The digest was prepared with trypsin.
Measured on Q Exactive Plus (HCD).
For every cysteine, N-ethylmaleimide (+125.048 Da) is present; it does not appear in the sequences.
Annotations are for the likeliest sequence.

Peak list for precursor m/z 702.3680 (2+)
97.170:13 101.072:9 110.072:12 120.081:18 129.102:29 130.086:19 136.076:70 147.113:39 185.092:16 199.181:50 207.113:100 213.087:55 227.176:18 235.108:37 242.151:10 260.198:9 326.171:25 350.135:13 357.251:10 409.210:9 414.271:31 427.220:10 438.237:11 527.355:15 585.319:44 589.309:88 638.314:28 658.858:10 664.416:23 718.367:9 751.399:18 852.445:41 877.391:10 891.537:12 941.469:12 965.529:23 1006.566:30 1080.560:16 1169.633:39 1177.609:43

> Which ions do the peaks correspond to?
y1 +K = 147.113 | y2 +L = 260.198 | y3 +P = 357.251 | y4 +G = 414.271 | y5 +L = 527.355 | y6 +H = 664.416 | y8 +NL = 891.537 | y9 +D = 1006.566 | y10 +Y = 1169.633 | y10++ = 585.319 | y11++ +F = 658.858 | b2 +SF = 235.108 | b7 = 877.391 | y1-H2O = 129.102 | y1-NH3 = 130.086 | a2 = 207.113 | imm H = 110.072 | imm F = 120.081 | imm Y = 136.076

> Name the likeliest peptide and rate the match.
#1 SFYDNLHLGPLK - high
Looks chimeric with: LLPDITIAEYQK, charge 2, m/z 702.39; its peaks: b2 = 227.176 | y3 = 438.237 | y5 = 638.314 | y6 = 751.399 | y7 = 852.445 | y8 = 965.529 | y9 = 1080.560 | y10 = 1177.609